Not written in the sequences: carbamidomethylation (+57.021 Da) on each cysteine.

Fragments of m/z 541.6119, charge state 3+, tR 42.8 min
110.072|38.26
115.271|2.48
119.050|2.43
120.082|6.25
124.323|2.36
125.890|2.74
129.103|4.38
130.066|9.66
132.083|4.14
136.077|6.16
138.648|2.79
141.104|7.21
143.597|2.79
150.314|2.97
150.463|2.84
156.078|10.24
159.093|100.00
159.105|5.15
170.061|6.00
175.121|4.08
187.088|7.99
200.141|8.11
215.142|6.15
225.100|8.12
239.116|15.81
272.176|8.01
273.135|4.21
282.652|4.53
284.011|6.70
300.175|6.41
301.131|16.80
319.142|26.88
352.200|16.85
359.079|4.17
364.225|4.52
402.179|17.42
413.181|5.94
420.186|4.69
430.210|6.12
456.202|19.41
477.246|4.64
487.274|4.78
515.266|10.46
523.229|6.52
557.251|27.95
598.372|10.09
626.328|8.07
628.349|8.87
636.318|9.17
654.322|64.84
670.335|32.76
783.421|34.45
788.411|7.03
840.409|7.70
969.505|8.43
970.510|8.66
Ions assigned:
  156.078 y1
  319.142 y2
  456.202 y3
  557.251 y4
  670.335 y5
  783.421 y6
  969.505 y7
  225.100 b2
  413.181 b4
  654.322 b6
  840.409 b7
  477.246 b8 2+
  301.131 y2-H2O
  523.229 b5-H2O
  636.318 b6-H2O
  626.328 a6
  215.142 int IT
  239.116 int TH
  272.176 int LW-CO
  300.175 int LW
  352.200 int ITH
  402.179 int THY
  515.266 int ITHY
  110.072 H immonium
  136.077 Y immonium
  159.093 W immonium
  970.510 y7 iso1
Likeliest peptide: HSSTQLWLITHYH (confident)
Modified residues: none
Elemental formula: C75H107N21O20
Precursor mass error: +8.5 ppm
Backbone bonds with an ion: 9 of 12
Source protein: Activin receptor type-1 (ACVR1, Q04771)
Neutral mass: 1621.814 Da
Residues the ladder does not order: H1-S2, S3-T4, Q5-L6

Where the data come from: Sample from Homo sapiens. Ions fragmented via HCD.